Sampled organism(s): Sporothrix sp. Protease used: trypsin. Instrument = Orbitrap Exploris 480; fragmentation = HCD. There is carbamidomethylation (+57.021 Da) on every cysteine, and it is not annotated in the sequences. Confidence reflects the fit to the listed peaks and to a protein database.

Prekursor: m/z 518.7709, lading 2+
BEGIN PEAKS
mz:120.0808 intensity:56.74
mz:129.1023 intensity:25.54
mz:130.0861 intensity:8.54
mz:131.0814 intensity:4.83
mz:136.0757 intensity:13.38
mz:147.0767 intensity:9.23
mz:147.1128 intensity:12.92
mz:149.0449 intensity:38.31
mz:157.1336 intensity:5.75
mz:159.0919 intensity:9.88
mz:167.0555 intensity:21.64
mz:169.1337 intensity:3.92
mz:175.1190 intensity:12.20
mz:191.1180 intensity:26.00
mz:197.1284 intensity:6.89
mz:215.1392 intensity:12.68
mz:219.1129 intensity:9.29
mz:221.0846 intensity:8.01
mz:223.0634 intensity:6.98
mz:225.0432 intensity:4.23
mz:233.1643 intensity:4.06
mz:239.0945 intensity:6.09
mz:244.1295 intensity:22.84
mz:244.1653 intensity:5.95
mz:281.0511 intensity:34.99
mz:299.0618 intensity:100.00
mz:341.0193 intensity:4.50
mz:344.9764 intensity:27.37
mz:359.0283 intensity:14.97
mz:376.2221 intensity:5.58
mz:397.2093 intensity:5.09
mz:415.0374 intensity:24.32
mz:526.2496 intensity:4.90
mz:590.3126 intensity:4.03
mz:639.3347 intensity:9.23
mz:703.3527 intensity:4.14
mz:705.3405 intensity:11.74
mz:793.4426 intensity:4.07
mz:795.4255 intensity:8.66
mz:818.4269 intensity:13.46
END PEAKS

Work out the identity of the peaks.
147.1128	y1+
376.2221	y3+
590.3126	y5+
705.3405	y6+
818.4269	y7+
219.1129	b2+
129.1023	y1-H2O+
130.0861	y1-NH3+
191.1180	a2+
120.0808	F immonium

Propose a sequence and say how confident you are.
AFLDDVTQK (high, 99%)

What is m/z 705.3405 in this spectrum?
The peak at m/z 705.3405 comes from y6+, that is, the last 6 residues (DDVTQK), charge 1+.

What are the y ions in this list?
y1, y3, y5, y6 and y7.

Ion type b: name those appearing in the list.
b2.

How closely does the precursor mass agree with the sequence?
The deviation from the calculated m/z of 518.7691 is +3.4 ppm.